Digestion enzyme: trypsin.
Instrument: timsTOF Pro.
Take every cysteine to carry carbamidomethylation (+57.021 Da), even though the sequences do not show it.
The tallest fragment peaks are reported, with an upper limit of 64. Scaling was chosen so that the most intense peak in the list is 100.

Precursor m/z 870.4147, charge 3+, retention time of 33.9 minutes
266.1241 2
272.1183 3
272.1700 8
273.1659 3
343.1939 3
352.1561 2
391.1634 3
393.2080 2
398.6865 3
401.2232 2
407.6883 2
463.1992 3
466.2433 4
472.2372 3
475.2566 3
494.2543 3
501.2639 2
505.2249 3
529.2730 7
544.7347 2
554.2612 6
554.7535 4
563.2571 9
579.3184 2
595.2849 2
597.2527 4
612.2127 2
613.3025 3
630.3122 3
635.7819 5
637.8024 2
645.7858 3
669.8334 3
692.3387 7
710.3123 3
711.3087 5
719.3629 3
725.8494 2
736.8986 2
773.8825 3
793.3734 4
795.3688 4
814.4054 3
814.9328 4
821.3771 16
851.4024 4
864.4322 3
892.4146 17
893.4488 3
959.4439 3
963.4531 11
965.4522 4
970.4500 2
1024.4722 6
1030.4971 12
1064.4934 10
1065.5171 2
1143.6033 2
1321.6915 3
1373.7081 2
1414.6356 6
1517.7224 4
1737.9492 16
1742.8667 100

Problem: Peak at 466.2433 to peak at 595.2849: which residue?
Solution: Peak-to-peak difference 129.0416; matches glutamate (E), residue mass 129.0426.

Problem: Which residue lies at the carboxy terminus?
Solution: R, arginine.

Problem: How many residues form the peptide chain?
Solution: 25 residues in total.

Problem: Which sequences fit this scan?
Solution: VGHATEDSQVTYSGLTAAEYAADPR, probability 99%

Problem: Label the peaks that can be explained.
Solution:
| m/z | ion |
|---|---|
| 272.1700 | y2 +PR |
| 529.2730 | y5 +AAD |
| 692.3387 | y6 +Y |
| 821.3771 | y7 +E |
| 892.4146 | y8 +A |
| 963.4531 | y9 +A |
| 1064.4934 | y10 +T |
| 793.3734 | y15²⁺ |
| 466.2433 | b5 |
| 595.2849 | b6 +E |
| 710.3123 | b7 +D |
| 463.1992 | b9²⁺ +SQ |
| 1024.4722 | b10 +V |
| 563.2571 | b11²⁺ +T |
| 959.4439 | b19²⁺ |
| 554.2612 | b11-H2O²⁺ |
| 554.7535 | b11-NH3²⁺ |
| 635.7819 | b12-H2O²⁺ |
| 1414.6356 | b14-H2O |
| 266.1241 | int. GHA |

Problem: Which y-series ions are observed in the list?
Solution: y2, y5, y6, y7, y8, y9, y10 and y15.